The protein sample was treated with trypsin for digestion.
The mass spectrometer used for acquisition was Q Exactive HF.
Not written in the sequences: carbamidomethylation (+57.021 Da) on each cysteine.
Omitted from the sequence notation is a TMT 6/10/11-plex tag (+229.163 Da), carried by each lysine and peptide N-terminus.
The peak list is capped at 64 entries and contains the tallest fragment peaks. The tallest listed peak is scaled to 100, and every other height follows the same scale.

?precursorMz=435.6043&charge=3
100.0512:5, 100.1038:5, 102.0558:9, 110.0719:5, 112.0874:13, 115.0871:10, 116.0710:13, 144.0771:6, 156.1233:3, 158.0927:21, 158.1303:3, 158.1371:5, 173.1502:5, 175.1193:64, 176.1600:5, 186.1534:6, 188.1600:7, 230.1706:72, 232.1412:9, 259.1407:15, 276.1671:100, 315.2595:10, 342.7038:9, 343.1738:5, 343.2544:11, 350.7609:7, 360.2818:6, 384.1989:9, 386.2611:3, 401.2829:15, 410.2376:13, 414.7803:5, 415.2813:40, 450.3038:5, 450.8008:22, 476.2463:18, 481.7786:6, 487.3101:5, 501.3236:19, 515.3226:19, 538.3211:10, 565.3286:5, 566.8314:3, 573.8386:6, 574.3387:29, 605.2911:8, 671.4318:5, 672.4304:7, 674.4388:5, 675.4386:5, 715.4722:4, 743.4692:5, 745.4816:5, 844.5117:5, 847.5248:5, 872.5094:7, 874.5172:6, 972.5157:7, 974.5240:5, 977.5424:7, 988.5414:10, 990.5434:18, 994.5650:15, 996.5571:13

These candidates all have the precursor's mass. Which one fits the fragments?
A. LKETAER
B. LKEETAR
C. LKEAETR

Result: C, LKEAETR. Matched b and y fragment ions: 8 for A, 7 for B and 10 for C.

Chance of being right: 99%
Assignments: 276.1671 (y2), 230.1706 (whole tag), 175.1193 (y1), 415.2813 (b3^2), 450.8008 (b4^2), 158.0927 (y1-17), 515.3226 (b5^2), 476.2463 (y4), 259.1407 (y2-17), 112.0874 (immonium R-17), 343.2544 (b1), 315.2595 (a1), 102.0558 (immonium E), 605.2911 (y5), 350.7609 (b2^2), 481.7786 (y6^2), 487.3101 (int. KE)